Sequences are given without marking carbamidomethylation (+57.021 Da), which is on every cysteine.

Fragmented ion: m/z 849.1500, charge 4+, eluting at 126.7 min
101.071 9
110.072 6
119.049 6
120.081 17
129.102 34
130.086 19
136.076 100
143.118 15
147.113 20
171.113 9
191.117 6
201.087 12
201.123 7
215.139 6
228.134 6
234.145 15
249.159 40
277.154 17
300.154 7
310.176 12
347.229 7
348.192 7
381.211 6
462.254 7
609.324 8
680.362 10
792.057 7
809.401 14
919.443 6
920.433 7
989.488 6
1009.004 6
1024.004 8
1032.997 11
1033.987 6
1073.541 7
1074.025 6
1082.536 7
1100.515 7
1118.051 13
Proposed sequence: YLAEVACGDDRKQTIDNSQGAYQEAFDISK via the M+1 peak (90%)
Modifications: only the fixed ones
Chemical formula: C144H222N40O53S
Intensity explained: 77%
Protein: 14-3-3 protein theta (YWHAQ, P27348)
Precursor neutral mass: 3392.571 Da (M+1 peak)
Residues whose order the peaks leave open: Y1-L2, E4-A21, Y22-Q23
Fragment assignments: 147.113 = y(1), 234.145 = y(2), 347.229 = y(3), 462.254 = y(4), 609.324 = y(5), 680.362 = y(6), 809.401 = y(7), 1100.515 = y(9), 277.154 = b(2), 348.192 = b(3), 129.102 = y(1)-H2O, 130.086 = y(1)-NH3, 919.443 = y(8)-H2O, 920.433 = y(8)-NH3, 249.159 = a(2), 143.118 = int. VA-CO, 171.113 = int. VA, 201.087 = int. AE, 201.123 = int. IS, 215.139 = int. TI, 300.154 = int. AEV, 101.071 = immonium Q, 120.081 = immonium F, 136.076 = immonium Y

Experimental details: This one is from Homo sapiens. The sample: material: peripheral blood mononuclear cells; treatment: inflammatory stimulation; extract: cytoplasmic protein fraction; method: Q Exactive, shotgun LC-MS/MS. The sample was digested using trypsin. Ion dissociation was performed by HCD.